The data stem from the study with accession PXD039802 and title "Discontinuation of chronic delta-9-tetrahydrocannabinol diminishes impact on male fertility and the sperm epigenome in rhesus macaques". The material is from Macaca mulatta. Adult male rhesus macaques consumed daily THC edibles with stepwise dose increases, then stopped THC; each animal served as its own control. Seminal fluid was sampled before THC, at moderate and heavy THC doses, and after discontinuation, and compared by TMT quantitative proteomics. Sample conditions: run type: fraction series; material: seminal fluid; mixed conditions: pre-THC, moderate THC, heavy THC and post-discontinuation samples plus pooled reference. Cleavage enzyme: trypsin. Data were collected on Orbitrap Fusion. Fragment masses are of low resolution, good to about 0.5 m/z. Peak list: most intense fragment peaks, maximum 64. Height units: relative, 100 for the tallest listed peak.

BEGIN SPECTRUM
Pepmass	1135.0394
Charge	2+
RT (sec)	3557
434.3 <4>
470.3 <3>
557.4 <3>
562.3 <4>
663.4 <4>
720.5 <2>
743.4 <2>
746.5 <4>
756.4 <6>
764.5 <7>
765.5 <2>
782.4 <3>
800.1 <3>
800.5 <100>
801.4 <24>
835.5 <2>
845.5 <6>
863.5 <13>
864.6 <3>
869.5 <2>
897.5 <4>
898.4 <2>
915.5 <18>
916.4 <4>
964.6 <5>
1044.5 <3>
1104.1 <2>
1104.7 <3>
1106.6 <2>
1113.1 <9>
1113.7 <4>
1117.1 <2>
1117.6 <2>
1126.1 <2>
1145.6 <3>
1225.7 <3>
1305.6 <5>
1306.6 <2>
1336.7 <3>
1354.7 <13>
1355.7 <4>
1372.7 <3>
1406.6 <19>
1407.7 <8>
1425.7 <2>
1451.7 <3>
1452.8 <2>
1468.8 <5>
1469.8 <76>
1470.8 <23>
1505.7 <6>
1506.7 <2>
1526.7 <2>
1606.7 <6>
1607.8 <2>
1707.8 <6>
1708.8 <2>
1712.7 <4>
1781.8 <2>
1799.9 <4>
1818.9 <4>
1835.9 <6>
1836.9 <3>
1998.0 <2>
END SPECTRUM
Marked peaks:
  470.3 y_4
  557.4 y_5
  743.4 y_6
  800.5 y_7
  915.5 y_8
  1044.5 y_9
  1145.6 y_10
  1305.6 y_11
  1406.6 y_12
  1505.7 y_13
  1606.7 y_14
  1707.8 y_15
  1835.9 y_16
  434.3 b_1
  562.3 b_2
  663.4 b_3
  764.5 b_4
  863.5 b_5
  964.6 b_6
  1225.7 b_8
  1354.7 b_9
  1469.8 b_10
  1526.7 b_11
  1712.7 b_12
  1799.9 b_13
  1998.0 b_15
  782.4 y_7-H2O
  897.5 y_8-H2O
  1818.9 y_16-NH3
  746.5 b_4-H2O
  1106.6 b_7-H2O
  1336.7 b_9-H2O
  1451.7 b_10-H2O
  1781.8 b_13-H2O
  835.5 a_5
  765.5 b_4 M+1
  801.4 y_7 M+1
  864.6 b_5 M+1
  916.4 y_8 M+1
  1306.6 y_11 M+1
  1355.7 b_9 M+1
  1407.7 y_12 M+1
  1470.8 b_10 M+1
  1506.7 y_13 M+1
  1607.8 y_14 M+1
  1708.8 y_15 M+1
  1836.9 y_16 M+1
Best hit: [+304.2071]-EQTTVTC[+57.0215]TEN[+0.9840]GWSPTPR
ID confidence: 0.99
Other candidates: none found
Mods: a TMTpro tag on the N-terminus, carbamidomethylation on C7 and deamidation on N10 | Share of listed intensity explained: 88% | Bonds covered: 14 of 16 | Precursor neutral mass: 2268.064 Da | Residues whose order the peaks leave open: P14-T15, P16-R17